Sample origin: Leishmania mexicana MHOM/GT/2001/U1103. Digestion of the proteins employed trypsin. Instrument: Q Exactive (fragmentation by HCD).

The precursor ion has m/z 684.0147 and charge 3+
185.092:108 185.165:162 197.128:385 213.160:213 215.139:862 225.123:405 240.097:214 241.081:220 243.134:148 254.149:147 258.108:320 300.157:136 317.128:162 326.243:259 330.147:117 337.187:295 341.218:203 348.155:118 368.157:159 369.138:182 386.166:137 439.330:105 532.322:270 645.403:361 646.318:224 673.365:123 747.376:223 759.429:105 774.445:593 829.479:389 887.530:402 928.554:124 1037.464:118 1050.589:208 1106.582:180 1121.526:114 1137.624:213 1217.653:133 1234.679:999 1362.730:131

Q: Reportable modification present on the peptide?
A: No reportable modification.

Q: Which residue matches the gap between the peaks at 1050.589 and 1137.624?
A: The residue mass of serine (S) is 87.032, which matches the gap of 87.035.

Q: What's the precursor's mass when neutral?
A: Neutral mass: 2049.022 Da; formula: (m/z − 1.00728) × 3.

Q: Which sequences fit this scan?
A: ELGMQEQPSYIELTQRK 99%

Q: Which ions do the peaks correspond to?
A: 532.322 -> y(4), 645.403 -> y(5), 774.445 -> y(6), 887.530 -> y(7), 1050.589 -> y(8), 1137.624 -> y(9), 1234.679 -> y(10), 1362.730 -> y(11), 243.134 -> b(2), 300.157 -> b(3), 1217.653 -> y(10)-17, 673.365 -> y(11)-17(2+), 225.123 -> b(2)-18, 215.139 -> a(2), 185.092 -> internal PS, 240.097 -> internal QE-18, 258.108 -> internal QE, 317.128 -> internal GMQ, 348.155 -> internal PSY, 368.157 -> internal QEQ-18, 386.166 -> internal QEQ

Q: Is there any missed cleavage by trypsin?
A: 1 found, after R16.

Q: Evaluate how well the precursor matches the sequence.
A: Theoretical m/z 684.0140; mass error +1.1 ppm.

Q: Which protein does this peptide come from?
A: Dynein heavy chain (LMXM_28_2880, E9B0B0), residues 433 to 449.